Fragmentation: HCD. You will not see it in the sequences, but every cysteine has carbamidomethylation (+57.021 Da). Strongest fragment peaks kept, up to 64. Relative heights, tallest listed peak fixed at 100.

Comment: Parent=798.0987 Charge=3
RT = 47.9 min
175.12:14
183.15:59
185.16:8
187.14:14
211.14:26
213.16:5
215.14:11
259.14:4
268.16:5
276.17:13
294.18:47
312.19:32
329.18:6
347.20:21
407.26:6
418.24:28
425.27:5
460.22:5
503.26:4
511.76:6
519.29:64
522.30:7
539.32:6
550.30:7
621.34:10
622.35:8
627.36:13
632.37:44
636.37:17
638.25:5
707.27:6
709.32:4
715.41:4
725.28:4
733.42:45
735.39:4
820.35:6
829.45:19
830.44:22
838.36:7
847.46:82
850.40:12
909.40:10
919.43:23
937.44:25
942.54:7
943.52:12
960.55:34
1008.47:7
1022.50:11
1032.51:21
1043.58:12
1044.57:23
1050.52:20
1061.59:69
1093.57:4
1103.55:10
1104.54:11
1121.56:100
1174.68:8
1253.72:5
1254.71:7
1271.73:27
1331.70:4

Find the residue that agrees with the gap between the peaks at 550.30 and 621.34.
The residue matching the gap of 71.04 is alanine (A), residue mass 71.04.

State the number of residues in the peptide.
Peptide length = 23 residues.

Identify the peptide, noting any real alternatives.
1) VIAEHANDSLAPITLNTITAATR, probability 0.99

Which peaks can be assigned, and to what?
y1 175.12 | y2 276.17 | y3 347.20 | y4 418.24 | y5 519.29 | y6 632.37 | y7 733.42 | y8 847.46 | y9 960.55 | y10 1061.59 | y11 1174.68 | y12 1271.73 | y12 2+ 636.37 | y16 2+ 829.45 | b2 213.16 | b5 550.30 | b6 621.34 | b8 850.40 | b9 937.44 | b10 1050.52 | b11 1121.56 | b13 1331.70 | b16 2+ 830.44 | y2-NH3 259.14 | y7-H2O 715.41 | y9-H2O 942.54 | y9-NH3 943.52 | y10-H2O 1043.58 | y10-NH3 1044.57 | y12-H2O 1253.72 | y12-NH3 1254.71 | y12-H2O 2+ 627.36 | b9-H2O 919.43 | b9-H2O 2+ 460.22 | b10-H2O 1032.51 | b11-H2O 1103.55 | b11-NH3 1104.54 | a2 185.16 | a5 522.30 | a11 1093.57 | PI-CO internal 183.15 | IT-CO internal 187.14 | PI internal 211.14 | IT internal 215.14 | PIT-H2O internal 294.18 | PIT internal 312.19 | TLN internal 329.18 | PITL internal 425.27

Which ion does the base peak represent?
m/z 1121.56, ion b11, the first 11 residues (VIAEHANDSLA), charge 1+.